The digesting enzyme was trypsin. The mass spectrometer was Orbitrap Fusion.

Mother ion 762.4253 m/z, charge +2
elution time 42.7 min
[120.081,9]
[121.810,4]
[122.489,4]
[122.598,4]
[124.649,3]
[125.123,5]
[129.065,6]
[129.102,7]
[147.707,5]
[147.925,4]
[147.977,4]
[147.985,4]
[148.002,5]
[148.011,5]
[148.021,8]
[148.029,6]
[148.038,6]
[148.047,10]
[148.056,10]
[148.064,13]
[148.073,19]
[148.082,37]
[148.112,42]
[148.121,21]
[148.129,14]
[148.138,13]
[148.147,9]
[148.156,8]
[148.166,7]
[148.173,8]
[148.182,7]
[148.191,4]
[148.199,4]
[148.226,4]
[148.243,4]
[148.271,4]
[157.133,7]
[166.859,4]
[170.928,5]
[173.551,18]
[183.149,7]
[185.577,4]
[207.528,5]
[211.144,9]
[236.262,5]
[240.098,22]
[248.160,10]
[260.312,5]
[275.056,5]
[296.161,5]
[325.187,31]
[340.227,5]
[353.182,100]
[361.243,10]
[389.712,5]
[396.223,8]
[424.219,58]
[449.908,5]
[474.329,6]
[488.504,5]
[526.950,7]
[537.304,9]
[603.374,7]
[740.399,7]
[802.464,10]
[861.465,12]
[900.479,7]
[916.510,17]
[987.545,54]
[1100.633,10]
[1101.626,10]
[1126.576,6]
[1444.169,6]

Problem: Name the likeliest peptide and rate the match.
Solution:
#1 (pyro)-QQIAIANAQELLTK	99%

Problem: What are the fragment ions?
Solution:
353.182  b(3)
424.219  b(4)
987.545  y(9)
325.187  a(3)
240.098  b(2)
916.510  y(8)
361.243  y(3)
802.464  y(7)
1100.633  y(10)
248.160  y(2)
537.304  b(5)
396.223  a(4)
129.102  y(1)-H2O
603.374  y(5)
474.329  y(4)

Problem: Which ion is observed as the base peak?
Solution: The annotation at m/z 353.182 is b(3), which stands for the first 3 residues (QQI), charge 1+.

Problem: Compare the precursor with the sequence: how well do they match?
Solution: The theoretical value, m/z 762.4250, yields a relative error of +0.4 ppm.

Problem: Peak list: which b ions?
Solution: b2, b3, b4 and b5.